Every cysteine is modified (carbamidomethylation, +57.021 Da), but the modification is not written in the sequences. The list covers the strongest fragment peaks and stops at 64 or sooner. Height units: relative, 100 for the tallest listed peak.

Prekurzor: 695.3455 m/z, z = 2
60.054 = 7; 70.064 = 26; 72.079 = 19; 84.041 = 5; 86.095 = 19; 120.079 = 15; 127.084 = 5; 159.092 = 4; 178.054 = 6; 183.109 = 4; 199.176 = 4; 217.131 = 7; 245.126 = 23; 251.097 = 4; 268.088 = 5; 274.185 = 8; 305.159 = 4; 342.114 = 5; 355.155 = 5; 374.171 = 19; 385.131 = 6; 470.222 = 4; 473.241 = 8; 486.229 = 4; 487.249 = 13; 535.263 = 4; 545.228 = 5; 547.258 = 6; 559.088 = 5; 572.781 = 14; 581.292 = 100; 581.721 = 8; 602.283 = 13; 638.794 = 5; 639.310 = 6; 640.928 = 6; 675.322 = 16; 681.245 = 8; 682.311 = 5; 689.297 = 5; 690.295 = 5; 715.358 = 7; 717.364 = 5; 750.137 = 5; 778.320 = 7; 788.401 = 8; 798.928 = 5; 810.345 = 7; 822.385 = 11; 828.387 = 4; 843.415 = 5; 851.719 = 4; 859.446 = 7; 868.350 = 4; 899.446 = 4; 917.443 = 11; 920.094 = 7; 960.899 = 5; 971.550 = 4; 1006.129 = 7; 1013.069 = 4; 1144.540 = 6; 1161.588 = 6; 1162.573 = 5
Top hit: IDPFEIQGWER 99%
PTMs: none
Elemental formula: C64H92N16O19
Precursor mass error: +2.9 ppm
Cleavages seen: 6 of 10
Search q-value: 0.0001
From protein: Carboxypeptidase Q (iap, I3R2R8)
Location: 55-65
Fragment matches:
60.054 = 7 unknown; 70.064 = 26 Imm-P; 72.079 = 19 unknown; 84.041 = 5 unknown; 86.095 = 19 Imm-L/I; 120.079 = 15 Imm-F; 127.084 = 5 unknown; 159.092 = 4 Imm-W; 178.054 = 6 unknown; 183.109 = 4 unknown; 199.176 = 4 unknown; 217.131 = 7 int. PF-CO; 245.126 = 23 int. PF; 251.097 = 4 unknown; 268.088 = 5 unknown; 274.185 = 8 unknown; 305.159 = 4 unknown; 342.114 = 5 unknown; 355.155 = 5 unknown; 374.171 = 19 int. PFE; 385.131 = 6 unknown; 470.222 = 4 unknown; 473.241 = 8 b4; 486.229 = 4 unknown; 487.249 = 13 int. PFEI; 535.263 = 4 unknown; 545.228 = 5 unknown; 547.258 = 6 y4; 559.088 = 5 unknown; 572.781 = 14 y9-NH3 2+; 581.292 = 100 y9 2+; 581.721 = 8 unknown; 602.283 = 13 b5; 638.794 = 5 y10 2+; 639.310 = 6 unknown; 640.928 = 6 unknown; 675.322 = 16 y5; 681.245 = 8 unknown; 682.311 = 5 unknown; 689.297 = 5 unknown; 690.295 = 5 unknown; 715.358 = 7 b6; 717.364 = 5 unknown; 750.137 = 5 unknown; 778.320 = 7 unknown; 788.401 = 8 y6; 798.928 = 5 unknown; 810.345 = 7 unknown; 822.385 = 11 unknown; 828.387 = 4 unknown; 843.415 = 5 b7; 851.719 = 4 unknown; 859.446 = 7 unknown; 868.350 = 4 unknown; 899.446 = 4 y7-H2O; 917.443 = 11 y7; 920.094 = 7 unknown; 960.899 = 5 unknown; 971.550 = 4 unknown; 1006.129 = 7 unknown; 1013.069 = 4 unknown; 1144.540 = 6 y9-NH3; 1161.588 = 6 y9; 1162.573 = 5 unknown

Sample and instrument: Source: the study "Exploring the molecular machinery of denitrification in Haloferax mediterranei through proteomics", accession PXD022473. The sample material stems from Haloferax mediterranei ATCC 33500. Conditions of this sample: strain: R-4 (ATCC 33500); material: membrane fraction (detergent micelles); genotype: wild type; treatment: anaerobic with 50 mM nitrate (denitrifying); time: 6 days anaerobic incubation; medium: 20% salt water with 0.5% yeast extract; extract: Triton X-100 solubilised membrane proteins; method: reversed-phase peptide LC, positive ESI QTOF, Auto MS/MS. Proteins were subjected to digestion with trypsin. Precursor fragmentation: CID.